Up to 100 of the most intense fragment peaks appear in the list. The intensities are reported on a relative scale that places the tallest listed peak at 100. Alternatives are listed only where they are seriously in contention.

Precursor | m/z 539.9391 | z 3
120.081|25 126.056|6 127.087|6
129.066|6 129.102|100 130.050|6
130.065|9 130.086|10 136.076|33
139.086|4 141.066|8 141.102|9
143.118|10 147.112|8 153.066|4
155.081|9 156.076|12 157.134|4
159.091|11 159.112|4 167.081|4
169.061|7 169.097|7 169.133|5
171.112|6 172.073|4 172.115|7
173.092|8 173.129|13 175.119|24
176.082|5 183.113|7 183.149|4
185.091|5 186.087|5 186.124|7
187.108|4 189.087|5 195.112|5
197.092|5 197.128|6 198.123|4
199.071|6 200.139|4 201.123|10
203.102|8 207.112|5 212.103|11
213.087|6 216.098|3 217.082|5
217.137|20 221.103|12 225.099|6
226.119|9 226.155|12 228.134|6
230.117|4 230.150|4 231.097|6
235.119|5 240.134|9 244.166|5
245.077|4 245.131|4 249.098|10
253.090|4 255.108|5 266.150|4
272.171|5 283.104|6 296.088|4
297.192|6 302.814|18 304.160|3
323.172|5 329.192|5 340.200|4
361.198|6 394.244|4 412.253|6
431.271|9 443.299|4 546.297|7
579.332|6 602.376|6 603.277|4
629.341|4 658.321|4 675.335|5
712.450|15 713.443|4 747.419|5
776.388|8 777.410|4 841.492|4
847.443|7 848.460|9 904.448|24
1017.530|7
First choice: ANGGLGMIGATEDQKR 0.45 / ANGGLGMLGATEDQKR 0.45
Peaks accounted for, assuming the first: y1 +R 175.119, y3 +QK 431.271, y4 +D 546.297, y5 +E 675.335, y6 +T 776.388, y8 +GA 904.448, y9 +I 1017.530, b2 +AN 186.087, y5-NH3 658.321, b2-NH3 169.061, b3-H2O 225.099, b4-NH3 283.104

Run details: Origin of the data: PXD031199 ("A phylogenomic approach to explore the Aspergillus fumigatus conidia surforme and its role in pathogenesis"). Conditions of this sample: material: conidial surface peptides (trypsin shaving); medium: potato dextrose agar. Enzyme used for proteolysis: trypsin. The mass spectrometer used for acquisition was Q Exactive HF.